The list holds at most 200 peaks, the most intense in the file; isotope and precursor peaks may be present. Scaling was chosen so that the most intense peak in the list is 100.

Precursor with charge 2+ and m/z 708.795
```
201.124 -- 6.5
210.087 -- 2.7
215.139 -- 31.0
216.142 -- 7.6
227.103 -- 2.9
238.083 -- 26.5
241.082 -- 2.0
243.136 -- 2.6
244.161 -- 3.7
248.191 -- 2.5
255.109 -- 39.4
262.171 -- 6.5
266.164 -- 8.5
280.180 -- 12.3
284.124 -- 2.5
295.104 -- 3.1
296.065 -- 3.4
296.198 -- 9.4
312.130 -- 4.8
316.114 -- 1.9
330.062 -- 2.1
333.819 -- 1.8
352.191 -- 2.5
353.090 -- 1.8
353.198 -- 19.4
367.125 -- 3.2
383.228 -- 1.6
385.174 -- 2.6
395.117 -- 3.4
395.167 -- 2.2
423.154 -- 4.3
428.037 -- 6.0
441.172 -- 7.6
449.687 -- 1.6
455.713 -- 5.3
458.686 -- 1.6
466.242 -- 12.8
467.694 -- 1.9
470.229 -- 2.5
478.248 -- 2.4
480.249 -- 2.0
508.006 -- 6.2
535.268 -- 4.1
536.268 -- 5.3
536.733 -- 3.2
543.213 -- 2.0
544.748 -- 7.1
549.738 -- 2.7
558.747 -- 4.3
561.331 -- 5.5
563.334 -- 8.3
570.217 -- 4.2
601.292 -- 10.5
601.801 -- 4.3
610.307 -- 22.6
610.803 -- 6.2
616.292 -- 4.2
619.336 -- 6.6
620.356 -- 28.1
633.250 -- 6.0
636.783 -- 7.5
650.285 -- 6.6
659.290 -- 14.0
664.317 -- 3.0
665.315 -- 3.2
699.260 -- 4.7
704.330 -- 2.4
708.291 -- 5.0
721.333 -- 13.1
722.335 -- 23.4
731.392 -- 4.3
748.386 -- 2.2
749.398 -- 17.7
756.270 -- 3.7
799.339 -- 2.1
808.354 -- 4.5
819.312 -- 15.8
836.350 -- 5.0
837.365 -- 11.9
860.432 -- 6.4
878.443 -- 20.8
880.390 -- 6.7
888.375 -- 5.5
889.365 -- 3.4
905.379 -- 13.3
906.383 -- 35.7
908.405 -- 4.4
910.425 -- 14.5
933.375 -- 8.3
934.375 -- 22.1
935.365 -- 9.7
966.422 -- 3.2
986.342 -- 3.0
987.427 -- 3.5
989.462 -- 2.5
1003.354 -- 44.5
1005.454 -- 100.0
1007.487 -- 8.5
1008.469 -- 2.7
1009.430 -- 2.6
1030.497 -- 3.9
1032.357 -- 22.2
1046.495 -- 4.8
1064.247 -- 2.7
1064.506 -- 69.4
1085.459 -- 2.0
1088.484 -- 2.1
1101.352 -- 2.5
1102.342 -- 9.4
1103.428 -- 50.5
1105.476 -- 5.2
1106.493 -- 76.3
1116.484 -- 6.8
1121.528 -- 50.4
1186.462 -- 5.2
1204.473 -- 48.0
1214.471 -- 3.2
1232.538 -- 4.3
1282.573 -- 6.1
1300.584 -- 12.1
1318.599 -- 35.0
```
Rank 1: S[Phospho]QGGEEEGPLSDK[Label:2H(4)]
Match confidence: secure
Other contenders: none
Modified residues: phosphorylation on S1 and a SILAC label on K13; Elemental formula: C53H82[2H]4N15O28P; Bonds covered: 9 of 12; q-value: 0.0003; Source protein: Repressor of RNA polymerase III transcription MAF1 homolog (MAF1, Q9H063); Location: 75-87; Observed mass: 1415.575 Da
Explained peaks: 255.109 b3-H3PO4, 266.164 y2, 284.124 internal-EGP, 296.065 b2, 312.130 b4-H3PO4, 316.114 internal-GEE, 353.090 b3, 353.198 y3, 441.172 b5-H3PO4, 563.334 y5, 570.217 b6-H3PO4, 616.292 y12-H2O++, 620.356 y6, 699.260 b7-H3PO4, 731.392 y7-H2O, 749.398 y7, 860.432 y8-H2O, 878.443 y8, 966.422 b10-H3PO4, 1007.487 y9, 1046.495 y10-H2O, 1064.506 y10, 1121.528 y11

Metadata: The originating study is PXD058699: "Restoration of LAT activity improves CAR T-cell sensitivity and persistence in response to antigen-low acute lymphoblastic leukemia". The sample under study is from Homo sapiens. Protease: trypsin. Data acquired on Q Exactive HF-X. Charge deconvolution was applied to those fragments whose charge was readable.